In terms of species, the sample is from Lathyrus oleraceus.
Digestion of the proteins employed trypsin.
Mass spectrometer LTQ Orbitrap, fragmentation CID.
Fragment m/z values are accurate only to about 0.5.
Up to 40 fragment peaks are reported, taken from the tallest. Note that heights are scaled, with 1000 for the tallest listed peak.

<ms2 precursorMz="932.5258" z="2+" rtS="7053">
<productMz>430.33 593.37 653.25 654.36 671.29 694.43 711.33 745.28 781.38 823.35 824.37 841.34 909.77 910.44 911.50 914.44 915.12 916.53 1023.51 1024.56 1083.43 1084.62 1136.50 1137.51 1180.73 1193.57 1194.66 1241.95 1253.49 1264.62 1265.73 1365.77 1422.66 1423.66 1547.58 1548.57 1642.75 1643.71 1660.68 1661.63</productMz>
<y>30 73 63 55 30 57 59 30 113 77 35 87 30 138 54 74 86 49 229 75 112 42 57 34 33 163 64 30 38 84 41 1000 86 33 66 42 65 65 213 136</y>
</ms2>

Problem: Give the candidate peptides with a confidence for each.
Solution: NTLISAAGIIESTYLLGK (confidence 99%)

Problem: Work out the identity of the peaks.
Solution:
- y4, 430.33
- y5, 593.37
- y6, 694.43
- y7, 781.38
- y8, 910.44
- y9, 1023.51
- y10, 1136.50
- y11, 1193.57
- y12, 1264.62
- y14, 1422.66
- b7, 671.29
- b9, 841.34
- b11, 1083.43
- b15, 1547.58
- b16, 1660.68
- b7-18, 653.25
- b8-17, 711.33
- b9-18, 823.35
- b13-18, 1253.49
- b16-18, 1642.75
- y8 M+1, 911.50
- y9 M+1, 1024.56
- b11 M+1, 1084.62
- y10 M+1, 1137.51
- y11 M+1, 1194.66
- y12 M+1, 1265.73
- y14 M+1, 1423.66
- b15 M+1, 1548.57
- b16 M+1, 1661.63

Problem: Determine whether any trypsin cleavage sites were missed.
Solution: Count: 0.

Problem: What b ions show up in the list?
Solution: b7, b9, b11, b15 and b16.